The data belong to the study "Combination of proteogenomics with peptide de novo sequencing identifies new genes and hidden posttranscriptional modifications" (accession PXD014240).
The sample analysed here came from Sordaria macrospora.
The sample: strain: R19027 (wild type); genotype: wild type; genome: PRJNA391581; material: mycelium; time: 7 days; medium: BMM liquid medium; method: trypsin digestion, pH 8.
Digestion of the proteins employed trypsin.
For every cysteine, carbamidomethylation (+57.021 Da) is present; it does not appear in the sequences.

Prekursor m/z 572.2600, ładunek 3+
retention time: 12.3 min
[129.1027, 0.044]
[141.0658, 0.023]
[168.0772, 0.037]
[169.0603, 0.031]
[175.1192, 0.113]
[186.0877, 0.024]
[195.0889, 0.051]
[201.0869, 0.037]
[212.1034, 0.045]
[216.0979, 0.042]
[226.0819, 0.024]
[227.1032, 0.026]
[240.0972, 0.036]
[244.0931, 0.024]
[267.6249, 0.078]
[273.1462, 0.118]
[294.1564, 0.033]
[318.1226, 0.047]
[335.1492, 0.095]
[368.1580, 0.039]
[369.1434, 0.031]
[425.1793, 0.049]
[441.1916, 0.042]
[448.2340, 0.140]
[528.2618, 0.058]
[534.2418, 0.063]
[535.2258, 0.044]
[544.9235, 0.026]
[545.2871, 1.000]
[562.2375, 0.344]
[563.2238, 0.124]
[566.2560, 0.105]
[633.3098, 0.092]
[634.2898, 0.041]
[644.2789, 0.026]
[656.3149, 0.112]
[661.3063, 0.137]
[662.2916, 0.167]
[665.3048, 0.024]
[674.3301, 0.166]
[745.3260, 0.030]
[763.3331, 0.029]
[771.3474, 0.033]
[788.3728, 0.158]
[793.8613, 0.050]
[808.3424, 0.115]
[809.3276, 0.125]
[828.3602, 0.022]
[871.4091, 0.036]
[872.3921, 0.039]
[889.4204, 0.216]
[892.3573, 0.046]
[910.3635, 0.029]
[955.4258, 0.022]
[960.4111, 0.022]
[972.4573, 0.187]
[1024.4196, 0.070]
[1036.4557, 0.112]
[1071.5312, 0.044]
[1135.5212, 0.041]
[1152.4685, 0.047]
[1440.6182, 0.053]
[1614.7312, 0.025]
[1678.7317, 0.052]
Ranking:
#1 QGAEGHVM(+15.99)TNEPLCR [near certain]
Chemical formula: C68H111N23O25S2
Explained intensity: 87%
Bonds covered: 12 of 14
Measured neutral mass: 1713.758 Da
Peak assignments: 168.08 [y(2)²⁺], 169.06 [b(2)-NH3], 175.12 [y(1)], 186.09 [b(2)], 195.09 [internal GH], 201.09 [internal AE], 216.10 [internal TN], 226.08 [internal NE-H2O], 227.10 [internal EP], 240.10 [b(3)-NH3], 244.09 [internal NE], 273.15 [y(4)²⁺], 294.16 [internal GHV], 318.12 [y(2)-NH3], 335.15 [y(2)], 368.16 [b(4)-H2O], 369.14 [b(4)-NH3], 425.18 [b(5)-H2O], 441.19 [internal GHVM(+15.99)], 448.23 [y(3)], 528.26 [y(4)-NH3], 545.29 [y(4)], 562.24 [b(6)-H2O], 563.22 [b(6)-NH3], 566.26 [precursor-H2O³⁺], 633.31 [y(11)-CH4SO²⁺], 656.31 [y(5)-H2O], 661.31 [b(7)-H2O], 662.29 [b(7)-NH3], 665.30 [y(11)²⁺], 674.33 [y(5)], 771.35 [y(6)-NH3], 788.37 [y(6)], 793.86 [y(14)²⁺], 808.34 [b(8)-H2O], 809.33 [b(8)-NH3], 871.41 [y(7)-H2O], 872.39 [y(7)-NH3], 889.42 [y(7)], 972.46 [y(8)-CH4SO], 1024.42 [b(10)-NH3], 1036.46 [y(8)], 1071.53 [y(9)-CH4SO], 1135.52 [y(9)], 1152.47 [b(11)-H2O]